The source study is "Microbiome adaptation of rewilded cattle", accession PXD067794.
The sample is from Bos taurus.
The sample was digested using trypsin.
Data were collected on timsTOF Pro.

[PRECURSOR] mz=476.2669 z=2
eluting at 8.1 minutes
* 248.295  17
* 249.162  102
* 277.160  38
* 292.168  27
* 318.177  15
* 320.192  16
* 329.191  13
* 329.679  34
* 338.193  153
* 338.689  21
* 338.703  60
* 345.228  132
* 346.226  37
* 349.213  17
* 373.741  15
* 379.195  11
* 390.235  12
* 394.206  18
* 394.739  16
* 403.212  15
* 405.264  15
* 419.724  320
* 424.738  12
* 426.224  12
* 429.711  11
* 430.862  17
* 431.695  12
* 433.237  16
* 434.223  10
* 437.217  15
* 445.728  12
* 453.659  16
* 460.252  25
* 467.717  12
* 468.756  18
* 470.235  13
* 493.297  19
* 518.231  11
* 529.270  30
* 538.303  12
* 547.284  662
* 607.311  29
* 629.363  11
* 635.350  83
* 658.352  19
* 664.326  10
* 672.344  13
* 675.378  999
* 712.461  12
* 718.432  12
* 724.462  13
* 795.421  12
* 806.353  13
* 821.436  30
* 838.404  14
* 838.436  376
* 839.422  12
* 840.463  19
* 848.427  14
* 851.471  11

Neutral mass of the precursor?
Applying (m/z − 1.00728) × 2 yields 950.519 Da.

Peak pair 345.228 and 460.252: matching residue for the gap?
It works out to 115.024, which fits aspartate (D) (residue mass 115.027).

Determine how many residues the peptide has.
Residue count: 8.

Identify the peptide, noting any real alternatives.
IYKSDGIR (confidence 99%)

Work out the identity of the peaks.
345.228 y3, 460.252 y4, 547.284 y5, 675.378 y6, 338.193 y6²⁺, 838.436 y7, 419.724 y7²⁺, 277.160 b2, 607.311 b5, 664.326 b6, 529.270 y5-H2O, 658.352 y6-NH3, 329.191 y6-H2O²⁺, 329.679 y6-NH3²⁺, 249.162 a2, 292.168 internal YK, 379.195 internal YKS

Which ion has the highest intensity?
The ion at m/z 675.378 is y6, corresponding to the last 6 residues (KSDGIR), charge 1+.

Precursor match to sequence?
Theoretical m/z 476.2665; mass error +0.8 ppm.

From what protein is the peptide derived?
ADP/ATP translocase 2 (SLC25A5, Q8SQH5), residues 164 to 171.